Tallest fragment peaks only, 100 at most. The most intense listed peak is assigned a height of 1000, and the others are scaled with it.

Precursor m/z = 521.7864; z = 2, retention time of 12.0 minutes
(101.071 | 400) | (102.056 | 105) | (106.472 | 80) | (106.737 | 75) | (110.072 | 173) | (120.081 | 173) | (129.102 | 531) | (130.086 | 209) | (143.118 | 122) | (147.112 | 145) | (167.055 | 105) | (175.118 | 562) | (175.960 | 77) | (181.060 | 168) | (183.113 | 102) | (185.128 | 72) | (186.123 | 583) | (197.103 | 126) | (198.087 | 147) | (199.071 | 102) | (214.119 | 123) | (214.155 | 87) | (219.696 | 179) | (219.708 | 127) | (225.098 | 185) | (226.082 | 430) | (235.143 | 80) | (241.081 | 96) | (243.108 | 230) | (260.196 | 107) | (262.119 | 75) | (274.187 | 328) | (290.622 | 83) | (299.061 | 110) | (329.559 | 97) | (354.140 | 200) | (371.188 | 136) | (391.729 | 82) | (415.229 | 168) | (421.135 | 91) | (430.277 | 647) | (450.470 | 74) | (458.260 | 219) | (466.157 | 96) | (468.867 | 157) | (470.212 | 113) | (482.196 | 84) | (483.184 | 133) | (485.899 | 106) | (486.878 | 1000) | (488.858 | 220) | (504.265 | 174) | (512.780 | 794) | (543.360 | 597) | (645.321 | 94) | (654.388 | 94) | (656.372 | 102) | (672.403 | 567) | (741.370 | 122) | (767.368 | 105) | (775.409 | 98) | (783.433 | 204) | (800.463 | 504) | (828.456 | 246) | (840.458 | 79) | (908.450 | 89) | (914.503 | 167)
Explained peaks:
101.071	a1
102.056	immonium E
175.118	y1
225.098	b2-18
226.082	b2-17
243.108	b2
274.187	y2
354.140	b3-17
391.729	y6-18(2+)
430.277	y3
482.196	b4-18
483.184	b4-17
512.780	precursor-18(2+)
543.360	y4
654.388	y5-18
672.403	y5
783.433	y6-17
800.463	y6
914.503	y7
Assignment: QNQELK[Formyl]VR [90%]
Molecular formula: C43H75N15O15
Error: +1.5 ppm
Bond coverage: 7 of 7
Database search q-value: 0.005
Protein: Complement C3 (C3, P01024)
Residues: 856-863
Species: Homo sapiens
Stretches of unproven order: none

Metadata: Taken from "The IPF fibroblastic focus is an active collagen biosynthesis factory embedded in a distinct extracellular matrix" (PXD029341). The origin of the sample is Homo sapiens. Sample details: material: lung tissue, laser capture microdissected; clinical group: non-fibrotic control. Proteins were cut into peptides with trypsin. The spectra come from Q Exactive HF, and fragmentation was by HCD.